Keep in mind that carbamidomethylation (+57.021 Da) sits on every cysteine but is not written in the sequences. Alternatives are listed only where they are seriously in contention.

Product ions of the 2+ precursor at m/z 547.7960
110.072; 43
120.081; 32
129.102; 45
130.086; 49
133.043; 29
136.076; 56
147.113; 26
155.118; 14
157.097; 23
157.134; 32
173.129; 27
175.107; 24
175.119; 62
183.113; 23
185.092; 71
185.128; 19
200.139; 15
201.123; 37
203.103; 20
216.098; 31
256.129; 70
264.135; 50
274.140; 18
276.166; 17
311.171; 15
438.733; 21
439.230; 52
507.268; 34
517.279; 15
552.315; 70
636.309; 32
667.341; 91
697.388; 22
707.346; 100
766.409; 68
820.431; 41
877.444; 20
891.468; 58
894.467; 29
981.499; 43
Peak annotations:
- 175.12: y1
- 276.17: y2
- 439.23: y3
- 552.32: y4
- 667.34: y5
- 766.41: y6
- 894.47: y7
- 981.50: y8
- 201.12: b2
- 877.44: y7-NH3
- 438.73: y7-H2O++
- 183.11: b2-H2O
- 311.17: b3-H2O
- 173.13: a2
- 216.10: internal-SQ
- 136.08: imm(Y)
Rank 1: LSQVDIYTR (almost certain, 99%)
Mods: none | Molecular formula: C48H79N13O16 | Calculated mass: 1093.5768 Da | Precursor mass error: +0.6 ppm | Explained intensity: 43% | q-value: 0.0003

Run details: Species in the dataset: Spodoptera frugiperda and Trichoplusia ni. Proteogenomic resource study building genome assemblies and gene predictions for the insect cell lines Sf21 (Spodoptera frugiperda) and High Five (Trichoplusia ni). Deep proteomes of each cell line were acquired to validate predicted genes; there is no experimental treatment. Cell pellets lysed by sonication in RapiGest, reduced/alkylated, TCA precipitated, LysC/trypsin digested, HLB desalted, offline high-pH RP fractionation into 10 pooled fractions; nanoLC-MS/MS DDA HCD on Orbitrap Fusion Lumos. Conditions of this sample: strain: Sf21; material: cells; extract: tryptic peptides, high pH reversed-phase prefractionated; method: MaxQuant Andromeda peak list, HCD FTMS. Digestion was done with trypsin. Fragment m/z values are singly charged equivalents where a charge could be assigned, and as recorded otherwise.